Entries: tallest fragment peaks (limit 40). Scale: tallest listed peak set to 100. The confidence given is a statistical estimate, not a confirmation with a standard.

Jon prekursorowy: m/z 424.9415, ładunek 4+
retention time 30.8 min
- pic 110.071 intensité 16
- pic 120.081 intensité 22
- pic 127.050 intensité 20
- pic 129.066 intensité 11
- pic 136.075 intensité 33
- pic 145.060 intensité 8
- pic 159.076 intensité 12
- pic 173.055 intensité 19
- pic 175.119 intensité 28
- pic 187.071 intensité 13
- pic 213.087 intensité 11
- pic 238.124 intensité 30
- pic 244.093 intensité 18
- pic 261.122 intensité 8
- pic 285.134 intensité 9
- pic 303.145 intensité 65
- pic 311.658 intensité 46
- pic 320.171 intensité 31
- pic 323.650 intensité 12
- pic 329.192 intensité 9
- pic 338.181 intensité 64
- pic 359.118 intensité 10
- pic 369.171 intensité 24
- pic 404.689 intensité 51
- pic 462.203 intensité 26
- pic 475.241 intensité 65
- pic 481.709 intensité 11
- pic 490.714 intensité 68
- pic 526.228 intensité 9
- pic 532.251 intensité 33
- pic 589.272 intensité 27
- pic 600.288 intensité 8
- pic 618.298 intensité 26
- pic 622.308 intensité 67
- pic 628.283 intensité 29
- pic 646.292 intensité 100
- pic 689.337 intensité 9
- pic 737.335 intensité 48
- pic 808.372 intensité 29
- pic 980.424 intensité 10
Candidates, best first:
1. YRPDGGAGDADFHYR: high
Modifications: none | Formula: C74H101N23O24 | Explained intensity: 95% | Protein: Chloride channel CLIC-like protein 1 (CLCC1, Q96S66) | Position in protein: 387-401 | Species: Homo sapiens | Precursor neutral mass: 1695.737 Da | Residues whose order the peaks leave open: Y1-R2, P3-D4
Peak annotations:
- y1, 175.119
- y2, 338.181
- y3, 475.241
- y3(2+), 238.124
- y4, 622.308
- y4(2+), 311.658
- y5, 737.335
- y5(2+), 369.171
- y6, 808.372
- y6(2+), 404.689
- y7(2+), 462.203
- y8, 980.424
- y8(2+), 490.714
- y9(2+), 526.228
- b2, 320.171
- b4, 532.251
- b5, 589.272
- b6, 646.292
- b6(2+), 323.650
- y8-H2O(2+), 481.709
- b2-NH3, 303.145
- b6-H2O, 628.283
- a6, 618.298
- int. GA, 129.066
- int. DG-CO, 145.060
- int. DA-CO, 159.076
- int. DG, 173.055
- int. DA, 187.071
- int. PD, 213.087
- int. AGD, 244.093
- int. FH, 285.134
- int. GDAD, 359.118
- Imm-H, 110.071
- Imm-F, 120.081
- Imm-Y, 136.075

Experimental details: The sample was obtained from Homo sapiens. Fragmented using HCD.